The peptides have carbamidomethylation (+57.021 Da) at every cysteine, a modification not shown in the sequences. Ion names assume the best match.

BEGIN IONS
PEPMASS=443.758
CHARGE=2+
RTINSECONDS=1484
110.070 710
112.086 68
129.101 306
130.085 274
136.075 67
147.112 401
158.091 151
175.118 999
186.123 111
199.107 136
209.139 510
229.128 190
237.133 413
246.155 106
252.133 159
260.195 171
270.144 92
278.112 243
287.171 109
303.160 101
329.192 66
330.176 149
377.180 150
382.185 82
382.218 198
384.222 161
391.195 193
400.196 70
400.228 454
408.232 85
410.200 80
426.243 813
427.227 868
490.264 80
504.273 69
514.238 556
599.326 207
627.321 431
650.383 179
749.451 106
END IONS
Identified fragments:
y1	147.112
y2	260.195
y5	650.383
y6	749.451
b2	237.133
b3	400.196
b4	514.238
b5	627.321
y1-H2O	129.101
y1-NH3	130.085
b3-H2O	382.185
a2	209.139
a5	599.326
internal-VYN	377.180
internal-YNL	391.195
internal-VYNL	490.264
Imm-H	110.070
Imm-Y	136.075
ID: HVYNLLK - near certain
Chemical formula: C42H67N11O10
Monoisotopic mass: 885.5072 Da
Share of listed intensity explained: 48%
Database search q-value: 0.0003
From protein: Sensory/regulatory protein RpfC (Fjoh_3925, A5FCZ0)
Organism: Flavobacterium johnsoniae
Measured neutral mass: 885.501 Da

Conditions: The sample material stems from Flavobacterium johnsoniae UW101. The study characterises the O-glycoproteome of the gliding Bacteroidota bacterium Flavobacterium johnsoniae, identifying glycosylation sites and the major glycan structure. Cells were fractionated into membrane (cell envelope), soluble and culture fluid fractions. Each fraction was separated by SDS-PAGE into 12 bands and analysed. For digestion, trypsin was used. Acquisition instrument: Orbitrap Fusion Lumos.